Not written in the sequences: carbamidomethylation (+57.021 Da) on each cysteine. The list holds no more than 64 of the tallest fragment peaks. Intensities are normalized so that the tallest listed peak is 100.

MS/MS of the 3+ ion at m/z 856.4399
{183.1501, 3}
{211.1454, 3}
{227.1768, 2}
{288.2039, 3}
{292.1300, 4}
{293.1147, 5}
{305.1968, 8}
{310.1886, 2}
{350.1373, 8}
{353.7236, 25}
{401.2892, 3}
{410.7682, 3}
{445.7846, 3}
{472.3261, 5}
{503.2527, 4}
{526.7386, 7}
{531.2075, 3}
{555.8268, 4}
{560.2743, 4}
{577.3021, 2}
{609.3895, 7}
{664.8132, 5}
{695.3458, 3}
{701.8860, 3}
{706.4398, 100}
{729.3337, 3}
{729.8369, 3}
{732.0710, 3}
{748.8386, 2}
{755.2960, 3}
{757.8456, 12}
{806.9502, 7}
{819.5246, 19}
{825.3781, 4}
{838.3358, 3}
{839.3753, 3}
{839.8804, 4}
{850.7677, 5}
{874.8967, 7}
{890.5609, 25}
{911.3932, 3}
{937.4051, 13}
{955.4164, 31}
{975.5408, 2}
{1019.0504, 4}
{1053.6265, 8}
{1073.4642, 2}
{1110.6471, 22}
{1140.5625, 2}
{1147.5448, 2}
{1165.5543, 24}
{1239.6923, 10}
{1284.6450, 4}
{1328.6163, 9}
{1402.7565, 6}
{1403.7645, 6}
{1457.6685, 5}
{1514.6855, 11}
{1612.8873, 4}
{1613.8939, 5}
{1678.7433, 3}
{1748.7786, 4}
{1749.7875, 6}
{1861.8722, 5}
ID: DSGDGVSHTVPIYEGYALPHAIIR
Reliability: 50%
Competing matches: DSGDGVSHTVPIYEGYALPHAILR, 50%
The I/L forms fit the peaks equally well.
Precursor neutral mass: 2566.298 Da
Assigned peaks, assuming the first:
| m/z | ion |
|---|---|
| 288.2039 | y2 |
| 401.2892 | y3 |
| 472.3261 | y4 |
| 609.3895 | y5 |
| 305.1968 | y5 2+ |
| 706.4398 | y6 |
| 353.7236 | y6 2+ |
| 819.5246 | y7 |
| 890.5609 | y8 |
| 445.7846 | y8 2+ |
| 1053.6265 | y9 |
| 1110.6471 | y10 |
| 555.8268 | y10 2+ |
| 1239.6923 | y11 |
| 1402.7565 | y12 |
| 701.8860 | y12 2+ |
| 1612.8873 | y14 |
| 806.9502 | y14 2+ |
| 975.5408 | y17 2+ |
| 1019.0504 | y18 2+ |
| 531.2075 | b6 |
| 755.2960 | b8 |
| 955.4164 | b10 |
| 526.7386 | b11 2+ |
| 1165.5543 | b12 |
| 1328.6163 | b13 |
| 664.8132 | b13 2+ |
| 1457.6685 | b14 |
| 729.3337 | b14 2+ |
| 1514.6855 | b15 |
| 757.8456 | b15 2+ |
| 839.3753 | b16 2+ |
| 1748.7786 | b17 |
| 874.8967 | b17 2+ |
| 1861.8722 | b18 |
| 1140.5625 | b22 2+ |
| 838.3358 | b9-H2O |
| 937.4051 | b10-H2O |
| 1147.5448 | b12-H2O |
| 748.8386 | b15-H2O 2+ |
| 850.7677 | precursor-NH3 3+ |
| 183.1501 | internal PI-CO |
| 211.1454 | internal PI |
| 227.1768 | internal II |
| 292.1300 | internal GYA |
| 293.1147 | internal YE |
| 350.1373 | internal YEG |
| 503.2527 | internal PIYE |
| 560.2743 | internal PIYEG |
| 729.8369 | b14 2+ 13C |
| 839.8804 | b16 2+ 13C |
| 1403.7645 | y12 13C |
| 1613.8939 | y14 13C |
| 1749.7875 | b17 13C |

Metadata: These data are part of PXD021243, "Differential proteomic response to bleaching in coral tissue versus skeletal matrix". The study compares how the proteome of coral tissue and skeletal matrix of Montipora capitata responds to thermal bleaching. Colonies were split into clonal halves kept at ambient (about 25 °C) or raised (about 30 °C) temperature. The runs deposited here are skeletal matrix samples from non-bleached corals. enzyme=trypsin. MS2 spectra: HCD, acquired on Q Exactive.